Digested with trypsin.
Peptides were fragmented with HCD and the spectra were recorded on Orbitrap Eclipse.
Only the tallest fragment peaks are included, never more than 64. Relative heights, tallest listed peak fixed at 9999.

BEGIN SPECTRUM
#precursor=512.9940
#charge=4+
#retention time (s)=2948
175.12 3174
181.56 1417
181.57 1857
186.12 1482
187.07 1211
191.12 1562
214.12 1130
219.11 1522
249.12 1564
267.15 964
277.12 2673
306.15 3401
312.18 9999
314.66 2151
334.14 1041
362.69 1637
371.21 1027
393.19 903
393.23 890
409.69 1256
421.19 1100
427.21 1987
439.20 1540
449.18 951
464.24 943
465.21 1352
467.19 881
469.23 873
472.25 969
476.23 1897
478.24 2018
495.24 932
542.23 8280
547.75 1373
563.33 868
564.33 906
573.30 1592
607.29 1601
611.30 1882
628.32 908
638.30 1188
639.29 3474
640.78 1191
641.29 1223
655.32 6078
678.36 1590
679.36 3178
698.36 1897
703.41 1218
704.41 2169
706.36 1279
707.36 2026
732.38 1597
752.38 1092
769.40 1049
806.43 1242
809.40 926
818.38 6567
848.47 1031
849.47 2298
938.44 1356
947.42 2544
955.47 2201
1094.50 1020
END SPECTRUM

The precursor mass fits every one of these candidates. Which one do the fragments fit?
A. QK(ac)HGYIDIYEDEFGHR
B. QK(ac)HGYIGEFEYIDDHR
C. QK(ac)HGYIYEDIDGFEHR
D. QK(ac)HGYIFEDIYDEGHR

B
Compare the matched b and y ions: 5 for A, 15 for B, 5 for C and 5 for D.

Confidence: 0.99
Peak annotations: y_1 175.12, internal GE 187.07, y_5 3+ 219.11, internal EF-CO 249.12, internal EF 277.12, y_2 312.18, internal GEF 334.14, y_6 2+ 409.69, y_3 427.21, b_8-H2O 2+ 469.23, b_4-NH3 476.23, b_8 2+ 478.24, y_4 542.23, y_8 2+ 547.75, b_10-H2O 2+ 607.29, b_5-H2O 638.30, b_5-NH3 639.29, y_10 2+ 640.78, y_10 2+ isotope 641.29, y_5 655.32, b_6-NH3 752.38, b_6 769.40, b_7-NH3 809.40, y_6 818.38, b_8-NH3 938.44, y_7 947.42, b_8 955.47, y_8 1094.50